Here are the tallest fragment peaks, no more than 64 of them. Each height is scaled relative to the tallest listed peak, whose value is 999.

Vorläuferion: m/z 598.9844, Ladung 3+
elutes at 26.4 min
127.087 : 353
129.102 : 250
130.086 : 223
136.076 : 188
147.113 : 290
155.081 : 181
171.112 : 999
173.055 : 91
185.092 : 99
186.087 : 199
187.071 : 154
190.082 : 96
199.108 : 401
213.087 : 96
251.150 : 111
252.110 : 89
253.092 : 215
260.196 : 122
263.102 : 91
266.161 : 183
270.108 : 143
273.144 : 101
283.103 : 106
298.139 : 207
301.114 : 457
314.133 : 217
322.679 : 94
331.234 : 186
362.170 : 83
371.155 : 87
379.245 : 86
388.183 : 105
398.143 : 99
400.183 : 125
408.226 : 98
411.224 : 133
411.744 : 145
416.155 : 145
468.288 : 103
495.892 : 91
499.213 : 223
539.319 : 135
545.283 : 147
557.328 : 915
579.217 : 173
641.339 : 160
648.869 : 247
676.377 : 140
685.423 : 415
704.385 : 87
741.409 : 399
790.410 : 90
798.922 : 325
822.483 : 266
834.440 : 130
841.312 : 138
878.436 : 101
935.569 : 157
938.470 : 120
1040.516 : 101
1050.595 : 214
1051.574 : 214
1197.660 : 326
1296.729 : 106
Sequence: [Delta:H(2)C(2)]-TADGQVFDLHKPEAIK (0.85) or something unlisted (0.15)
Modifications: an acetaldehyde adduct on the N-terminus
Monoisotopic mass: 1793.9312 Da
Share of listed intensity explained: 71%
Bonds covered: 14 of 15
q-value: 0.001
Protein: Larval serum protein 1 gamma chain (Lsp1gamma, P11997)
Position in protein: 408-423
Organism: Drosophila melanogaster
Order not shown by the fragments: P12-E13
Ion assignments: 147.113 is y1+; 260.196 is y2+; 331.234 is y3+; 557.328 is y5+; 685.423 is y6+; 822.483 is y7+; 411.744 is y7++; 935.569 is y8+; 468.288 is y8++; 1050.595 is y9+; 1197.660 is y10+; 1296.729 is y11+; 648.869 is y11++; 741.409 is y13++; 798.922 is y14++; 834.440 is y15++; 199.108 is b2+; 314.133 is b3+; 371.155 is b4+; 499.213 is b5+; 129.102 is y1-H2O+; 130.086 is y1-NH3+; 539.319 is y5-H2O+; 704.385 is y12-NH3++; 790.410 is y14-NH3++; 171.112 is a2+; 173.055 is DG internal; 186.087 is GQ internal; 187.071 is AD internal; 251.150 is LH internal; 263.102 is FD internal; 266.161 is HK internal; 298.139 is PEA internal; 301.114 is DGQ internal; 362.170 is VFD internal; 379.245 is LHK internal; 400.183 is DGQV internal; 411.224 is PEAI internal

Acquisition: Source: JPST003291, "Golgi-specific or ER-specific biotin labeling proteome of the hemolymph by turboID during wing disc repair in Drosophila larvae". In terms of species, the sample is from Drosophila melanogaster. The sample: material: larval hemolymph; genotype: fat body Mgat2-V5-TurboID (Golgi-targeted); treatment: wing disc ablation. The protein sample was treated with trypsin for digestion. Acquired on Q Exactive with HCD.